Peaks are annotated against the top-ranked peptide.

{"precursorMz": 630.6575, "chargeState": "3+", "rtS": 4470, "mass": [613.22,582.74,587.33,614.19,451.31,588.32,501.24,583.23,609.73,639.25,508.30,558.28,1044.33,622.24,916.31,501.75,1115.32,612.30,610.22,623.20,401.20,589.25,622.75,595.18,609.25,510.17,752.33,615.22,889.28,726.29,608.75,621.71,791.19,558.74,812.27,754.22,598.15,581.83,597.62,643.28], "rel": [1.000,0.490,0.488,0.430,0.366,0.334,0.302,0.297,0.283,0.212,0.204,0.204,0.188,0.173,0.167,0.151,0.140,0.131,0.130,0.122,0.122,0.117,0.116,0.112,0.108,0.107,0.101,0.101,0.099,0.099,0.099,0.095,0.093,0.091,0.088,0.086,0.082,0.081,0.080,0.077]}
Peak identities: 613.22 -> y5; 582.74 -> b7^2; 614.19 -> y5 13C; 501.24 -> b6^2; 639.25 -> b8^2; 401.20 -> y3; 510.17 -> y8^2; 889.28 -> y7; 726.29 -> y6
Interpretation: (+304.21)-HELSTEYIPDPER
Estimated confidence: 0.90
Modified residues: a TMTpro tag on the N-terminus
Precursor error: +0.8 ppm
Matched intensity: 37%
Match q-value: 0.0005
Organism: Homo sapiens
Order not shown by the fragments: H1-T5, P9-D10, P11-R13

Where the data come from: Sample origin: Homo sapiens. Digested with trypsin. The instrument was Orbitrap Fusion Lumos, and the fragmentation method was CID. Low-resolution MS/MS; allow 0.5 m/z on fragment masses.